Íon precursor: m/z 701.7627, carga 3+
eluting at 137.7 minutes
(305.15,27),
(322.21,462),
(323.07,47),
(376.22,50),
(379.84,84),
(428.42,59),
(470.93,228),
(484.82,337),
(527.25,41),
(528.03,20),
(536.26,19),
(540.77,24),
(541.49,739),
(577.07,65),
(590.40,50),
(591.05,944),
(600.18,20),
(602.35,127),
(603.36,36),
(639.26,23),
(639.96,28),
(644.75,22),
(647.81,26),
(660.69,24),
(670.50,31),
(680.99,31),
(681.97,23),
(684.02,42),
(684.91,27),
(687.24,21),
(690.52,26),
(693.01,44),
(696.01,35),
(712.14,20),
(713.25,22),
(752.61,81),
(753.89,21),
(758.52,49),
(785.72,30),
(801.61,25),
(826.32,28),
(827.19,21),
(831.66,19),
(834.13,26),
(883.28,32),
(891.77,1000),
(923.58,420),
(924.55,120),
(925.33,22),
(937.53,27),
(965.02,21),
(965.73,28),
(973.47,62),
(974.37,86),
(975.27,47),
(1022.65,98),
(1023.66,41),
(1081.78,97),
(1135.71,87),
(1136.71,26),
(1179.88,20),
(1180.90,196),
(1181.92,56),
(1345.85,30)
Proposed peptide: [TMT6plex]-GK[TMT6plex]NPLLVPLLYDFR (confidence 99%)
Chemical formula: C95[13C]8H165N21[15N]2O23; Calculated monoisotopic mass: 2102.2658 Da; Protein match: Histone-lysine N-methyltransferase SETDB1 (SETDB1, Q15047); Position in protein: 596-609; Protein's organism: Homo sapiens; Neutral mass: 2102.266 Da
Interpreted peaks: 322.21 -> y(2), 379.84 -> b(3) 2+, 428.42 -> b(4) 2+, 484.82 -> b(5) 2+, 541.49 -> b(6) 2+, 591.05 -> b(7) 2+, 752.61 -> b(10) 2+, 758.52 -> b(3), 834.13 -> b(11) 2+, 891.77 -> b(12) 2+, 923.58 -> y(7), 924.55 -> y(7) M+1, 1022.65 -> y(8), 1023.66 -> y(8) M+1, 1081.78 -> b(6), 1135.71 -> y(9), 1136.71 -> y(9) M+1, 1180.90 -> b(7), 1181.92 -> b(7) M+1, 1345.85 -> y(11)

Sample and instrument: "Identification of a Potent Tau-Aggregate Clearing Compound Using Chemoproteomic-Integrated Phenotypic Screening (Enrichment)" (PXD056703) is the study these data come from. Biological source: Homo sapiens. Conditions of this sample: strain: SH-SY5Y; material: cell lysate; extract: streptavidin enrichment of probe-labelled proteins. Protease: trypsin. MS instrument: Orbitrap Fusion Lumos | fragmentation: CID. Expect fragment mass errors of up to 0.5 m/z.